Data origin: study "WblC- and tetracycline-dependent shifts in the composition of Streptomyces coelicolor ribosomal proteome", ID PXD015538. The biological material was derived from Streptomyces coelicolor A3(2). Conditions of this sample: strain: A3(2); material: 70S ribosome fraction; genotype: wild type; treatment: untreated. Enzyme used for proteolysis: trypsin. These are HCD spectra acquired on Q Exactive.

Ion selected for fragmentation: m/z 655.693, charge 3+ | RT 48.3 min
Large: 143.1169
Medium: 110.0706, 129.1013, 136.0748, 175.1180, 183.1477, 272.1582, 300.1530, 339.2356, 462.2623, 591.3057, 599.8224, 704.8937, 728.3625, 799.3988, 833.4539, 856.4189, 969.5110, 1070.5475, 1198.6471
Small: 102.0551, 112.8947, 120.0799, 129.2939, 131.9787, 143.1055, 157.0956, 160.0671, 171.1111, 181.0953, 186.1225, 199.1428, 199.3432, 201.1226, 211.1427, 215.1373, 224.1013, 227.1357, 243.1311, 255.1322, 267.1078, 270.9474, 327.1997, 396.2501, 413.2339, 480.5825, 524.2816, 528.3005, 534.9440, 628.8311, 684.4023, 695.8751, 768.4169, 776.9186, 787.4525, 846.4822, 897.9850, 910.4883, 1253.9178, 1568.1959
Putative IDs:
* [+57.0215]-IELGSPIKTLGAHETSVR, 85%
PTMs: carbamidomethylation on the N-terminus; Molecular formula: C85H145N25O28; Monoisotopic mass: 1964.0691 Da; Matched intensity: 80%; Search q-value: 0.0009; From protein: Large ribosomal subunit protein bL9 (rplI, Q9X8U5); Residues: 115-132; Protein's organism: Streptomyces coelicolor; Order taken from the database: G4-S5, P6-I7, T15-V17
Peak labels: 102.0551 -> immonium E | 110.0706 -> immonium H | 143.1169 -> a1 | 171.1111 -> b1 | 175.1180 -> y1 | 183.1477 -> internal PI-CO | 211.1427 -> internal PI | 215.1373 -> internal TL | 243.1311 -> internal EL | 267.1078 -> internal HE | 272.1582 -> a2 | 300.1530 -> b2 | 339.2356 -> internal PIK | 413.2339 -> b3 | 462.2623 -> y4 | 591.3057 -> y5 | 599.8224 -> y11++ | 704.8937 -> y13++ | 728.3625 -> y6 | 776.9186 -> y15++ | 799.3988 -> y7 | 833.4539 -> y16++ | 856.4189 -> y8 | 897.9850 -> y17++ | 969.5110 -> y9 | 1070.5475 -> y10 | 1198.6471 -> y11